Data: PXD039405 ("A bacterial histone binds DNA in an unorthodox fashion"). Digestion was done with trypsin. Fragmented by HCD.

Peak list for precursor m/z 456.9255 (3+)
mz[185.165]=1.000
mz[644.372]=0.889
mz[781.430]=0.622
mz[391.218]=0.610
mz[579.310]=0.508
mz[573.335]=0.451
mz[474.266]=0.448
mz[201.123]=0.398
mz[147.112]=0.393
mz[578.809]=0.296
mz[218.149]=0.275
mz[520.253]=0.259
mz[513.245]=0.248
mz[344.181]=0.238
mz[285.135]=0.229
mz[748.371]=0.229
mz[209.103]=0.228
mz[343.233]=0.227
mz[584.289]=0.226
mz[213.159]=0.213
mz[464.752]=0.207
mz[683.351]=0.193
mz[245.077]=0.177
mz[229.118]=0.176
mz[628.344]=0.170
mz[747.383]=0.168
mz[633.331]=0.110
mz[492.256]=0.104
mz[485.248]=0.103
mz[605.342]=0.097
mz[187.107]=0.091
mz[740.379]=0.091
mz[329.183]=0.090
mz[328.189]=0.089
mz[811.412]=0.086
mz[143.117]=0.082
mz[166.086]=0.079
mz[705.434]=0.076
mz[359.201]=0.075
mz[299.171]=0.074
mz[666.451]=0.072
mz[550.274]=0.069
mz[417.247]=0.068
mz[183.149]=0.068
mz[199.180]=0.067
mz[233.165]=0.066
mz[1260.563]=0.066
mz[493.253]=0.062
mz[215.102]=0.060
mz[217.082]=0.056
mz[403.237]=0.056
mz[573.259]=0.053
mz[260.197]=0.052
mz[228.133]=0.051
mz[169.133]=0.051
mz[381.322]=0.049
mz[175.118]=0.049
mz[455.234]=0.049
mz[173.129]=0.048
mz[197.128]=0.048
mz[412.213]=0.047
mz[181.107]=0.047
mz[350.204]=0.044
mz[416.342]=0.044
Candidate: IVDLFHAVGAQAK, probability 99%
Calculated monoisotopic mass: 1367.7561 Da
Precursor mass error: -1.1 ppm
Intensity explained: 64%
Cleavages seen: 11 of 12
Species: Bdellovibrio bacteriovorus
Precursor neutral mass: 1367.755 Da
Interpreted peaks: 185.165 (a2+), 644.372 (y7+), 781.430 (y8+), 391.218 (y8++), 573.335 (y6+), 474.266 (y5+), 201.123 (y2-NH3+), 147.112 (y1+), 578.809 (y11++), 218.149 (y2+), 513.245 (int DLFH), 285.135 (int FH), 209.103 (int HA), 213.159 (b2+), 464.752 (y9++), 229.118 (int DL), 628.344 (y12++), 187.107 (int VD-CO), 329.183 (y3-NH3+), 328.189 (b3+), 299.171 (int AVGA), 417.247 (y4+), 215.102 (int VD), 228.133 (int AVG), 181.107 (int HA-CO)